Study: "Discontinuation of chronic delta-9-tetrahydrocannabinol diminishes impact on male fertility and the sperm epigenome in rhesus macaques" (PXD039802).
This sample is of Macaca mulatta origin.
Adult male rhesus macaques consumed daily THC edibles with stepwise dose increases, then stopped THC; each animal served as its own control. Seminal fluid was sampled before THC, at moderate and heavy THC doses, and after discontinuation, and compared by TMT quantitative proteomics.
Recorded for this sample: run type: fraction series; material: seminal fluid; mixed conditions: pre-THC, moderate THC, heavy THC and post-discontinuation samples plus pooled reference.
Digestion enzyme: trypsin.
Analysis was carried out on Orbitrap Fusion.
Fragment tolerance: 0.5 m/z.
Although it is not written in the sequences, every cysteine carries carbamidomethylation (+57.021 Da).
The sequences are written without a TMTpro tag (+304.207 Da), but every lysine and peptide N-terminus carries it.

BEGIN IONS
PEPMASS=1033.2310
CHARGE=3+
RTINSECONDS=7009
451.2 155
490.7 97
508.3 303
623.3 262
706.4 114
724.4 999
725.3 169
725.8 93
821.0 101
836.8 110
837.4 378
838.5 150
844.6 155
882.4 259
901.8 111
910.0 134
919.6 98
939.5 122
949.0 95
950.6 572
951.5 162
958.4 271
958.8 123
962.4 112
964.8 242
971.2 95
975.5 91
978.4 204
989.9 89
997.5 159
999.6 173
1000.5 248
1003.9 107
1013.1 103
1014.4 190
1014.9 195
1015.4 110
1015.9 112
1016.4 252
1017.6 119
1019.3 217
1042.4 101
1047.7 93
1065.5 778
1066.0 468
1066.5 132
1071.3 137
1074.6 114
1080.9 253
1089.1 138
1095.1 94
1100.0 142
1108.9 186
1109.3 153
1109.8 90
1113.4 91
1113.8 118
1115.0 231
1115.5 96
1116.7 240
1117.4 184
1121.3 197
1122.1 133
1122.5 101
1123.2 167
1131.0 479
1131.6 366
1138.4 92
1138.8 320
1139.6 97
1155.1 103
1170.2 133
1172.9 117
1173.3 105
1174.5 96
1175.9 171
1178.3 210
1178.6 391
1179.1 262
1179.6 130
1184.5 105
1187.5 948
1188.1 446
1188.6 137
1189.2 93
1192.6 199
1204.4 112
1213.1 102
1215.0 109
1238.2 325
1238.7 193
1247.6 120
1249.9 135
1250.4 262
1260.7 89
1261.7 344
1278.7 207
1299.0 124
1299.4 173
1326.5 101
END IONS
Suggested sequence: VTFFGGSSSSPVNTFQTVLITDGK - almost certain
Elemental formula: C128[13C]14H223N29[15N]4O43; Theoretical neutral mass: 3096.6629 Da; Bonds covered: 9 of 23; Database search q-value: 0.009; Protein's organism: Macaca mulatta; Precursor neutral mass: 3096.671 Da; Order not fixed by the main ion series: V1-S7, P11-V12, N13-F15, Q16-V18, G23-K24
Interpreted peaks:
  508.3 y2
  623.3 y3
  724.4 y4
  837.4 y5
  950.6 y6
  1278.7 y9
  821.0 y12²⁺
  1000.5 b7
  1261.7 b10
  1074.6 b18²⁺
  1131.0 b19²⁺
  1187.5 b20²⁺
  1238.2 b21²⁺
  706.4 y4-H2O
  1260.7 y9-H2O
  1065.5 b18-H2O²⁺
  1178.6 b20-H2O²⁺
  725.3 y4 iso1
  951.5 y6 iso1